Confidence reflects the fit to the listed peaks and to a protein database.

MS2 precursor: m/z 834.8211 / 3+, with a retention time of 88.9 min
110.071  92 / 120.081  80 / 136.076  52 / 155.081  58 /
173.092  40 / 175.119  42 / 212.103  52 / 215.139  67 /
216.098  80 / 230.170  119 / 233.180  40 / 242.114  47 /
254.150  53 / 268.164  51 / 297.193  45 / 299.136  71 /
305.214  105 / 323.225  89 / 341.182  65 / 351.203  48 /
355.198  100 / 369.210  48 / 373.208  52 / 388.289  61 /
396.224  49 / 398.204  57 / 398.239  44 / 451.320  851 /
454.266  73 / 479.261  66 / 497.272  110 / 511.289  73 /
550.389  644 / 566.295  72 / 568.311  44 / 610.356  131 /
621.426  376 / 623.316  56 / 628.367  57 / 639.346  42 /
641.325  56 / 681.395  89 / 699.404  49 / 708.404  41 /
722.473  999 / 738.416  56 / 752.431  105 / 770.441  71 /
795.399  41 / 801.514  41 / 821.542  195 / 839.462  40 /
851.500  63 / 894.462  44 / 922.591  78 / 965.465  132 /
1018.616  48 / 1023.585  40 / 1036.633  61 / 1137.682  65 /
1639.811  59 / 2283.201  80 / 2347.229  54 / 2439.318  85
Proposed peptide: LTGTVGVAAVTAGPGLTNTVTAVK[TMTpro]
ID confidence: 0.99
Modifications: a TMTpro tag on K24 | Chemical formula: C104[13C]7H193N27[15N]2O35 | Theoretical neutral mass: 2501.4389 Da | Precursor mass error: +1.0 ppm | Matched intensity: 69% | Source protein: 2-hydroxyacyl-CoA lyase 2 (Ilvbl, A6K931) | Taxon: Rattus norvegicus | Measured neutral mass: 2501.441 Da
Annotation: 451.320 y1, 550.389 y2, 621.426 y3, 722.473 y4, 821.542 y5, 922.591 y6, 1036.633 y7, 1137.682 y8, 215.139 b2, 373.208 b4, 628.367 b7, 699.404 b8, 770.441 b9, 1018.616 y7-H2O, 254.150 b3-H2O, 355.198 b4-H2O, 454.266 b5-H2O, 511.289 b6-H2O, 610.356 b7-H2O, 681.395 b8-H2O, 752.431 b9-H2O, 851.500 b10-H2O, 1023.585 b12-H2O, 155.081 int GP, 173.092 int TA, 212.103 int GPG, 216.098 int TN, 268.164 int PGL, 305.214 cleaved tag

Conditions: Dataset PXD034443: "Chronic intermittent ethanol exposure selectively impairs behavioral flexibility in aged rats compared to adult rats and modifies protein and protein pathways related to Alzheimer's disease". Taxon: Rattus norvegicus. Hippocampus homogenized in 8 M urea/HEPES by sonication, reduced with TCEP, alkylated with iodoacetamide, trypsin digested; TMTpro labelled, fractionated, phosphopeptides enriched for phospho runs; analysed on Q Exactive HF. The sample: material: hippocampus; time: young adult (8 weeks old at start); tmt mix: ethanol gavage and water gavage rats; fraction: 7. Proteins were subjected to digestion with trypsin. The mass spectrometer was Q Exactive HF.